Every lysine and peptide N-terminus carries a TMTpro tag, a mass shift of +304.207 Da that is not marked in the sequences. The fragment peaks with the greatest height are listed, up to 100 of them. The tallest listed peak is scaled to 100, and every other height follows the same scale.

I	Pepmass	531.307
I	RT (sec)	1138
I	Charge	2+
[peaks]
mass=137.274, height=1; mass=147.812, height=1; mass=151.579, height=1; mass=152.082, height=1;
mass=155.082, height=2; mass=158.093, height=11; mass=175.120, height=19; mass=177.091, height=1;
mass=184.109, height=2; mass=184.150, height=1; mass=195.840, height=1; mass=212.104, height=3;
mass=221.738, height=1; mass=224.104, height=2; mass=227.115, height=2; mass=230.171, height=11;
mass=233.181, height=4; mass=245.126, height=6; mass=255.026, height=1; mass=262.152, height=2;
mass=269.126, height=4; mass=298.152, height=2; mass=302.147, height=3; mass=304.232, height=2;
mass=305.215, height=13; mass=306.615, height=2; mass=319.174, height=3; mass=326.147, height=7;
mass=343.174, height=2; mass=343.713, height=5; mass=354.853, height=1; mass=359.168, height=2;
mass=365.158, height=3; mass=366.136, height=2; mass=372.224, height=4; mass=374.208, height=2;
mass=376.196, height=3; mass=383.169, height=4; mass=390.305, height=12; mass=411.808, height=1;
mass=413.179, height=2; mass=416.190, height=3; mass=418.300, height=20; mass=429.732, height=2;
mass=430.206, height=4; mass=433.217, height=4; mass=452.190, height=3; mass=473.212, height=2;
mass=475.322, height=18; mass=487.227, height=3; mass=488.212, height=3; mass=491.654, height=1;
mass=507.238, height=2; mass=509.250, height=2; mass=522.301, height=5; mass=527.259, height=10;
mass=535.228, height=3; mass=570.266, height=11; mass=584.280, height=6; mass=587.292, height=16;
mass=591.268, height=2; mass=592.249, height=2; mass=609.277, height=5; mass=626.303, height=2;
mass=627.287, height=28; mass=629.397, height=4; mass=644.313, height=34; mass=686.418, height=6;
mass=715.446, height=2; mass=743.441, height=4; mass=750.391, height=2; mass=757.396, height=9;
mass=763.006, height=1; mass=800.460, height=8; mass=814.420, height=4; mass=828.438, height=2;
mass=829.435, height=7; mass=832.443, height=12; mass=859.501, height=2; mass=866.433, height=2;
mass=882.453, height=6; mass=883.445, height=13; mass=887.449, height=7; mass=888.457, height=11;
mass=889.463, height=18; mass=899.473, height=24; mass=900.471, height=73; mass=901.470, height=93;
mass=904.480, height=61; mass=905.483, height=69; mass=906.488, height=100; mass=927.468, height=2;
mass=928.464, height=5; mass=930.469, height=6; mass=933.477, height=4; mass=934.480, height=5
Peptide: LGPGGGGSR
How sure: very strong, 99%
Mods: only the fixed ones; Elemental formula: C38[13C]7H77N13[15N]2O14; Calculated monoisotopic mass: 1060.5950 Da; Backbone bonds with an ion: 7 of 8; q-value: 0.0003; Protein's organism: Mus musculus; Neutral mass: 1060.599 Da; Residues the ladder does not order: P3-G4
Peak annotations: 644.313 = y(8), 627.287 = y(8)-NH3, 418.300 = b(1), 175.120 = y(1), 475.322 = b(2), 587.292 = y(7), 305.215 = whole tag, 390.305 = a(1), 570.266 = y(7)-NH3, 158.093 = y(1)-NH3, 800.460 = b(7), 326.147 = internal PGGGG, 245.126 = y(2)-NH3, 686.418 = b(5), 522.301 = precursor-H2O++, 269.126 = internal GPGG, 743.441 = b(6), 433.217 = y(5), 629.397 = b(4), 376.196 = y(4), 212.104 = internal GPG, 319.174 = y(3), 416.190 = y(5)-NH3, 302.147 = y(3)-NH3, 359.168 = y(4)-NH3, 626.303 = y(8)-H2O, 262.152 = y(2), 715.446 = a(6), 413.179 = internal PGGGGS, 473.212 = y(6)-NH3

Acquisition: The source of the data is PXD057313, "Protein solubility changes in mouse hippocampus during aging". Origin (species): Mus musculus. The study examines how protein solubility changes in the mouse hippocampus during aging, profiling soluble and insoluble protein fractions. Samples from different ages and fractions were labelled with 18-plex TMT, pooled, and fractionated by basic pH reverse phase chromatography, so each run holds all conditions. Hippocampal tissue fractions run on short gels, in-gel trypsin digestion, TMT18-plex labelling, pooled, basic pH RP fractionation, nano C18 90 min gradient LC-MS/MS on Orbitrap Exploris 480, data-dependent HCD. Sample conditions: run type: fraction series; material: hippocampus; fraction: 40. The proteins had been digested by trypsin. The fragmentation method was HCD, and the measurements were made on Orbitrap Exploris 480.